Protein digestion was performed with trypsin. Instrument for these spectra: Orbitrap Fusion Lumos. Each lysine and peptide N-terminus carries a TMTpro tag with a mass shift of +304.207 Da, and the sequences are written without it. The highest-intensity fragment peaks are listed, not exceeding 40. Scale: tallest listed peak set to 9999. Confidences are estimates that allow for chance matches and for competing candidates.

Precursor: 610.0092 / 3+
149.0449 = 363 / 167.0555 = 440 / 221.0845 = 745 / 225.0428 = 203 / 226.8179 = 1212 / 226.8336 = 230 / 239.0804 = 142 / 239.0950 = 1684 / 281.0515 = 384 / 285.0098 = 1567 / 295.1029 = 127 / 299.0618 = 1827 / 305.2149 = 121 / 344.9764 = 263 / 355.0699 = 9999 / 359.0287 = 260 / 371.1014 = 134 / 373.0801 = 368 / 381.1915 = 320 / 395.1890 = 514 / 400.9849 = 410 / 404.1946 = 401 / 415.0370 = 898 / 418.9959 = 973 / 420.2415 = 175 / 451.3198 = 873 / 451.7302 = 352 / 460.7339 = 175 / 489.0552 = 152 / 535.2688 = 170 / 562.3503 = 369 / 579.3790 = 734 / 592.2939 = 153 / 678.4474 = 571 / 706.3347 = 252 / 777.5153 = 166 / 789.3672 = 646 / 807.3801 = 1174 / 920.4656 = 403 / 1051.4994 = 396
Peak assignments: 451.3198: y1+ +K, 579.3790: y2+ +Q, 678.4474: y3+ +V, 777.5153: y4+ +V, 420.2415: b1+ +D, 535.2688: b2+ +D, 592.2939: b3+ +G, 706.3347: b4+ +N, 807.3801: b5+ +T, 920.4656: b6+ +I, 1051.4994: b7+ +M, 562.3503: y2-NH3+, 789.3672: b5-H2O+, 305.2149: cleaved tag
Assignment: DDGNTIMVVQK
Chance of being right: 0.99
Could also be: n/a
Elemental formula: C66[13C]14H136N16[15N]4O25S; Calculated mass: 1827.0057 Da; Mass error: +0.0 ppm; Explained intensity: 20%; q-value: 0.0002